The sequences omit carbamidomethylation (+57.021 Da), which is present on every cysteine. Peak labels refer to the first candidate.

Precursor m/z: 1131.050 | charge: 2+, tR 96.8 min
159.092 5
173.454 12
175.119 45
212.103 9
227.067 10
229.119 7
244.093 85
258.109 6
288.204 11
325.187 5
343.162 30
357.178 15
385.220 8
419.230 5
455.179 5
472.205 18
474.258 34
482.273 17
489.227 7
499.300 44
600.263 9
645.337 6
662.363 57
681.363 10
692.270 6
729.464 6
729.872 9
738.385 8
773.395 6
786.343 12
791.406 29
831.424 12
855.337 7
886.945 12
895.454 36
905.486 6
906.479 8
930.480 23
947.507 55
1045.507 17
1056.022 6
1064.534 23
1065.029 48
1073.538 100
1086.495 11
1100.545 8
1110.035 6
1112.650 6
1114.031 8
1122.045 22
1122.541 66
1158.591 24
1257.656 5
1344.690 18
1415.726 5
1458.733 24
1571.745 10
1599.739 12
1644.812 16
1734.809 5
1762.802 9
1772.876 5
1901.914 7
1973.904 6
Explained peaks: y1+ +R (175.12); y2+ +L (288.20); y4+ +PN (499.30); y5+ +Y (662.36); y6+ +E (791.41); y7+ +R (947.51); y11++ (681.36); y12++ +N (738.39); y13++ +W (831.42); y14++ +Q (895.45); y17++ +QVE (1073.54); b2+ +DQ (244.09); b3+ +V (343.16); b4+ +E (472.21); b5+ +Q (600.26); b6+ +W (786.34); b9+ +NSV (1086.50); b13+ (1599.74); b14+ +Y (1762.80); b16+ +PN (1973.90); y3-NH3+ (385.22); y4-NH3+ (482.27); y5-NH3+ (645.34); y6-H2O+ (773.40); y7-NH3+ (930.48); y8-NH3+ (1045.51); y9-NH3+ (1158.59); y10-NH3+ (1257.66); y11-NH3+ (1344.69); y12-NH3+ (1458.73); y12-NH3++ (729.87); y13-NH3+ (1644.81); y14-NH3+ (1772.88); y14-NH3++ (886.95); y15-NH3+ (1901.91); y17-H2O++ (1064.53); y17-NH3++ (1065.03); b2-NH3+ (227.07); b4-NH3+ (455.18); a13+ (1571.75); a14+ (1734.81); parent-H2O++ (1122.05); parent-NH3++ (1122.54); int. PN (212.10); int. VE (229.12); int. EQ (258.11); int. PNL (325.19); int. QVE (357.18); imm W (159.09)
Assignment: DQVEQWNSVLDREYPNLR
P(correct): 99%
Modified residues: none | Theoretical neutral mass: 2260.0873 Da | Backbone bonds with an ion: 14 of 17 | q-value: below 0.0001 | Protein: Peptidyl-prolyl cis-trans isomerase (HMPREF0397_1674, D5REN9) | Precursor neutral mass: 2260.085 Da

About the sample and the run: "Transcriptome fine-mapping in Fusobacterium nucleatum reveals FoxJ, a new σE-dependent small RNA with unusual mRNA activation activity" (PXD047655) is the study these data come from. The sample derives from Fusobacterium nucleatum subsp. nucleatum ATCC 23726. Proteins were proteolysed with trypsin. Fragmentation: HCD; instrument: Orbitrap Fusion.